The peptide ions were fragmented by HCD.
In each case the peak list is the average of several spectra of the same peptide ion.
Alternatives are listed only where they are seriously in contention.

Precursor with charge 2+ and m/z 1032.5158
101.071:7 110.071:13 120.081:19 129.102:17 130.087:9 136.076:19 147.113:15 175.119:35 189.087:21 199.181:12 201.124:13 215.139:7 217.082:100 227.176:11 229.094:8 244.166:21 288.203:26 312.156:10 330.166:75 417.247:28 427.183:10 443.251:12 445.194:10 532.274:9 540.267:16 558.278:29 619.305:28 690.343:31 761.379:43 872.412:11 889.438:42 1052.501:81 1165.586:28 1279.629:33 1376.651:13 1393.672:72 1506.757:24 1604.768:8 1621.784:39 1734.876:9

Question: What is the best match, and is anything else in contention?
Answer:
#1 SELLDINNLYQAASDEIR	0.99

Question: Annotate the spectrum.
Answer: 217.082 [b2] | 1052.501 [y9] | 330.166 [b3] | 1393.672 [y12] | 761.379 [y7] | 889.438 [y8] | 1621.784 [y14] | 175.119 [y1] | 1279.629 [y11] | 690.343 [y6] | 558.278 [b5] | 1165.586 [y10] | 619.305 [y5] | 417.247 [y3] | 288.203 [y2] | 1506.757 [y13] | 189.087 [a2] | 136.076 [imm Y] | 540.267 [b5-H2O] | 1376.651 [y12-NH3] | 199.181 [int. LL-CO] | 443.251 [b4] | 872.412 [y8-NH3] | 227.176 [int. LL] | 445.194 [int. SDEI] | 312.156 [b3-H2O] | 532.274 [y4] | 1734.876 [y15] | 1604.768 [y14-NH3] | 229.094 [int. NN] | 101.071 [imm Q]

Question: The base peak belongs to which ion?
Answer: The m/z 217.082 peak is b2, meaning the first 2 residues (SE), charge 1+.